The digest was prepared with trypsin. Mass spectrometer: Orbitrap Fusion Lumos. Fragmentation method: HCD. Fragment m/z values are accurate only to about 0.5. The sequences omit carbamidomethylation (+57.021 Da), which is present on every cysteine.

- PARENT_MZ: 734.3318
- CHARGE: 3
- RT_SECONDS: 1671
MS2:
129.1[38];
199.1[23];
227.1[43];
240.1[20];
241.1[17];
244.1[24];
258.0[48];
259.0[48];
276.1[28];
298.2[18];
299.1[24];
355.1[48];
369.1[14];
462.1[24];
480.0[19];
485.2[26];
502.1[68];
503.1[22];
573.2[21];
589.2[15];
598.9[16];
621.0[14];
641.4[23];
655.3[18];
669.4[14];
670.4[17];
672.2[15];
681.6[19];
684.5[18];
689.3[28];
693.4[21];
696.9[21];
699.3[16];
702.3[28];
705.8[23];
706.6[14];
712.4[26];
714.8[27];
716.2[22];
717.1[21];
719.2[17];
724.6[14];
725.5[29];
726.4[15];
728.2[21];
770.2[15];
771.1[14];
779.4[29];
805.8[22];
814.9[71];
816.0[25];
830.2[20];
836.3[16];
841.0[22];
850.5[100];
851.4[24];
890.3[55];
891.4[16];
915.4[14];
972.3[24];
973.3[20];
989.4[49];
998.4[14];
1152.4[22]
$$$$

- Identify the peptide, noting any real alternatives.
  KEGEEEKPAEATEEAAPEQE
P(correct): 0.99
Runners-up: none found

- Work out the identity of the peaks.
  240.1  b2-H2O+
258.0  b2+
259.0  y2-NH3+
276.1  y2+
298.2  b3-NH3+
485.2  y4-NH3+
502.1  y4+
503.1  y4+ 13C
573.2  y5+ or b5+
641.4  b12-H2O++
702.3  b6+
705.8  b13-H2O++
714.8  b13++
779.4  b14++
805.8  b15-H2O++ or y15-H2O++
814.9  y15++ or b15++
830.2  b7+
850.5  b16++
890.3  b17-H2O++ or b17-NH3++
972.3  y18++
998.4  b9+

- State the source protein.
  Failed axon connections protein (A0A913XQ18), residues 345 to 364.

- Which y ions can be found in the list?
  y2, y4 and y18.

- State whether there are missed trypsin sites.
  1; cleavage was missed after K1.